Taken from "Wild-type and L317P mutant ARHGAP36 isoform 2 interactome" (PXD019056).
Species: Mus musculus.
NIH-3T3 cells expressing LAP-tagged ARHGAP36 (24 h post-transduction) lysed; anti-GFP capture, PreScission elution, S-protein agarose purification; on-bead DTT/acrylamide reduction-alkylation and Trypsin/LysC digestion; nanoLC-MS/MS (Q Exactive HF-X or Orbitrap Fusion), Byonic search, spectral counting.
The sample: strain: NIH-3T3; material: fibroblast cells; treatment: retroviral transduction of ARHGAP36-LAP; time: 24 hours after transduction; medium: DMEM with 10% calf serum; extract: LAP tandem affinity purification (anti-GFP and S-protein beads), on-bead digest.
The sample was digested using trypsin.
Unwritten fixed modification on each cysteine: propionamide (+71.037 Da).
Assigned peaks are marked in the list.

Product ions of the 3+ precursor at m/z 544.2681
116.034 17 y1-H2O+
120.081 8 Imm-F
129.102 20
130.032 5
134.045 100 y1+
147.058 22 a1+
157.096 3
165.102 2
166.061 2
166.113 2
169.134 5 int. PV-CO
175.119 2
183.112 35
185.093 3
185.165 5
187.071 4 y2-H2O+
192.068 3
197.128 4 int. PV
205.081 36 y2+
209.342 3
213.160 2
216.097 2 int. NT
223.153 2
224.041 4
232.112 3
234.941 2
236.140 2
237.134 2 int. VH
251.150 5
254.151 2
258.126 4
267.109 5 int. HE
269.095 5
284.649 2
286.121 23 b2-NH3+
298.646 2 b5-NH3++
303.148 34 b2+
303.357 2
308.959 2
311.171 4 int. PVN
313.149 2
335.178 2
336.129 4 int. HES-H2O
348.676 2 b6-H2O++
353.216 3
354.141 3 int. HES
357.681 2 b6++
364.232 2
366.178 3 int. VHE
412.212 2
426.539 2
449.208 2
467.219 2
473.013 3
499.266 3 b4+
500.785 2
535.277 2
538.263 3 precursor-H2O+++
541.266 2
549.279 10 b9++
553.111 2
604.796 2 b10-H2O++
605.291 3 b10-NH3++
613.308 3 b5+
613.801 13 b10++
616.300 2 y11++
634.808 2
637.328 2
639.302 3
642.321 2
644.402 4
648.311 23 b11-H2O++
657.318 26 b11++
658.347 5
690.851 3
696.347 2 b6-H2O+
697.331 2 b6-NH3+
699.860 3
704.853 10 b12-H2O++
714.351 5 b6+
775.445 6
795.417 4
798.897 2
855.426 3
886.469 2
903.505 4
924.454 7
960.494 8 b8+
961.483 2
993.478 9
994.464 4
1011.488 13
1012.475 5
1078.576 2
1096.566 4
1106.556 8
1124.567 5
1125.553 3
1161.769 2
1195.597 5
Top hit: CKPVNTFVHESLAD - secure
Modified residues: only the fixed ones; Chemical formula: C71H111N19O23S; Monoisotopic mass: 1629.7821 Da; Share of listed intensity explained: 60%; Neutral mass: 1629.782 Da; Termini: one end was not made by the enzyme; Residues whose order the peaks leave open: C1-K2, F7-V8